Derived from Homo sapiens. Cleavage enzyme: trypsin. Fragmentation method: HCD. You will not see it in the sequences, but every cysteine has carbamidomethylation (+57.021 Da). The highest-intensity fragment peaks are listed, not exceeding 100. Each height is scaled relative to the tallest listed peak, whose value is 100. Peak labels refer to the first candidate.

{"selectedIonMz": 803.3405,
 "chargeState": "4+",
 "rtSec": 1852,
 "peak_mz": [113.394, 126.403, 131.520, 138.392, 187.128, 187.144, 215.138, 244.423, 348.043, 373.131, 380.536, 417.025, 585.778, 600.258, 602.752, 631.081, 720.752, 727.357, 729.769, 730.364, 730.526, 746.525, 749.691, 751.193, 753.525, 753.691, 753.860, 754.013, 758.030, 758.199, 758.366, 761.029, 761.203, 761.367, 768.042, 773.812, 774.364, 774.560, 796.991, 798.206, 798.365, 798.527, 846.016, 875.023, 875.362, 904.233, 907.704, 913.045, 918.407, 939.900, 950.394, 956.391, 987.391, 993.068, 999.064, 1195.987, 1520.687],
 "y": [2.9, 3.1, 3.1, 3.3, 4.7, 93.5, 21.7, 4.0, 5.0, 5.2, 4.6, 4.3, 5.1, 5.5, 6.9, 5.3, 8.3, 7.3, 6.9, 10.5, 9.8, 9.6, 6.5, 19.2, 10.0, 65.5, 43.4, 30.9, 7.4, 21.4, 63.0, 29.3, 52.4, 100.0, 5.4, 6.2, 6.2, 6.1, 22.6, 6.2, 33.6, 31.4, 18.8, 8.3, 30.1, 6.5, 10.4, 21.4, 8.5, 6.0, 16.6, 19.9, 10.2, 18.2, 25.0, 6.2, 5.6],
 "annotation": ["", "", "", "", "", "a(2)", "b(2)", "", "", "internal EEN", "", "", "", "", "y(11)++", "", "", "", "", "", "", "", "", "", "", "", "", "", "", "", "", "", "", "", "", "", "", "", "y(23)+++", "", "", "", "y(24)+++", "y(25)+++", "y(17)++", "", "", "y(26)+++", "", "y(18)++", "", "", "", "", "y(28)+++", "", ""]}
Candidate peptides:
1. TIEENSFGSQTHEAASNSDSSHEGQEESSK selected as M+1 [85%]
Chemical formula: C127H193N39O59 | Cleavages seen: 8 of 29 | Source protein: Golgin subfamily A member 5 (GOLGA5, Q8TBA6) | Order not fixed by the main ion series: T1-I2, G8-H12, A14-D19, S20-K30